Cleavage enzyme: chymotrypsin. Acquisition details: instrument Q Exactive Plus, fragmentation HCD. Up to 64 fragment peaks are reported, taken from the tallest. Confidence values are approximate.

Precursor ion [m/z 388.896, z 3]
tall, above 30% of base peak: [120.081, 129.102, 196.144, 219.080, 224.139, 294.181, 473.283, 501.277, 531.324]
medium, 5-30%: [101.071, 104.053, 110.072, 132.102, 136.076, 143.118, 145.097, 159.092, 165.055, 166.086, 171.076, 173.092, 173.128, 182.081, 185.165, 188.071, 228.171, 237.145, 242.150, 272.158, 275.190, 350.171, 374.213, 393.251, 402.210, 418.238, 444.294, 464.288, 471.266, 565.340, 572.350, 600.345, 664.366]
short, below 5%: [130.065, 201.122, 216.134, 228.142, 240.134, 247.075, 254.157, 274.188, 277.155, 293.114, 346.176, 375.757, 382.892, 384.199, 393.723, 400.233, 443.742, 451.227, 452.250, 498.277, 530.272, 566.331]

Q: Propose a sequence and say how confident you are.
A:
#1 ARSSVVTAVKF (secure, 99%)

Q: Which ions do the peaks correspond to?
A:
  501.277 b(5)
  120.081 F immonium
  473.283 a(5)
  294.181 y(2)
  166.086 y(1)
  402.210 b(4)
  565.340 y(5)
  600.345 b(6)
  393.251 y(3)
  572.350 a(6)
  464.288 y(4)
  272.158 int. VTA
  374.213 a(4)
  277.155 y(2)-NH3
  228.142 b(2)
  382.892 precursor-H2O+++
  384.199 b(4)-H2O

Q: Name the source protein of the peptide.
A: Cullin-associated NEDD8-dissociated protein 1 (CAND1, Q86VP6), residues 981 to 991.

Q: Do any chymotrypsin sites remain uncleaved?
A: No site was missed.